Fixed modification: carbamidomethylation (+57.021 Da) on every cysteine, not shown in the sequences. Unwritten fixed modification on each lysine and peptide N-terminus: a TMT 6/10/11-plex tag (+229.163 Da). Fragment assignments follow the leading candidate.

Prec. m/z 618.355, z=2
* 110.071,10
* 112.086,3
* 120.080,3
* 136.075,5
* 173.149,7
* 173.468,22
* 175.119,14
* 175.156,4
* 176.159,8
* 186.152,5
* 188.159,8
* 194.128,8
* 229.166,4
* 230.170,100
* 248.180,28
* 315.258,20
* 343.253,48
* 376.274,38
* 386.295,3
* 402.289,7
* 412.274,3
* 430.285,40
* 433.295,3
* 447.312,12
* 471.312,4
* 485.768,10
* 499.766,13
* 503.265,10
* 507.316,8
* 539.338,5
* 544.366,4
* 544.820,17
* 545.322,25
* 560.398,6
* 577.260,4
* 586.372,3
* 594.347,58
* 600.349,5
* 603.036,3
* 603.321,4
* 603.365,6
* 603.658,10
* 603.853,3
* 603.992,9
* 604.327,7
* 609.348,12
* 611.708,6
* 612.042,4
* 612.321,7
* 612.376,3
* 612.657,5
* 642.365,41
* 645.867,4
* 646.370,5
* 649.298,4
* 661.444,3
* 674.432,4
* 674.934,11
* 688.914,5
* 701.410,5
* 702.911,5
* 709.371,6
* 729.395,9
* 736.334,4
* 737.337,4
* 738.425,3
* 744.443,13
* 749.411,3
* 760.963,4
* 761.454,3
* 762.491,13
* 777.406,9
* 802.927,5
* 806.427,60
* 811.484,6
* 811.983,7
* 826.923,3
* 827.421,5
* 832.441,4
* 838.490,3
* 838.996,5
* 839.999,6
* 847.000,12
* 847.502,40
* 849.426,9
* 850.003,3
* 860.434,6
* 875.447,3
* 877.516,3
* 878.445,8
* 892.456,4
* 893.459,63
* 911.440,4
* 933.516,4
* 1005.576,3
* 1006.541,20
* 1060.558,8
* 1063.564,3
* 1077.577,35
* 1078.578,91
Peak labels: y_1 +K at 376.274, y_2 +M at 507.316, y_3 +S at 594.347, y_4 +D at 709.371, y_5 +P at 806.427, y_6 +S at 893.459, b_1 +L at 343.253, b_2 +S at 430.285, b_4 +PD at 642.365, b_5 +S at 729.395, b_6 +M at 860.434, y_6-H2O at 875.447, b_2-H2O at 412.274, a_1 at 315.258, a_2 at 402.289, a_6 at 832.441, p-H2O^2 at 609.348, intact tag at 230.170
Proposed peptides:
* LSPDSMK [almost certain]
Elemental formula: C48[13C]8H96N10[15N]2O16S
Matched intensity: 43%
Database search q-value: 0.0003
From protein: E3 ubiquitin-protein ligase CHIP (CTHT_0036200, G0S7A9)
Location: 67-73
Species: Chaetomium thermophilum

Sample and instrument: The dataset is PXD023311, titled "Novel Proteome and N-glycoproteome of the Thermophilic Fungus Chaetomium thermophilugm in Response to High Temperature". The sample material stems from Thermochaetoides thermophila. The sample: strain: CGMCC 3.17990; material: mycelium; medium: CCM medium; time: 3 days growth; temperature: 30, 50 and 55 °C mixed in one TMT set; fraction: 6. Proteolysis: trypsin. Measured on Q Exactive Plus (HCD).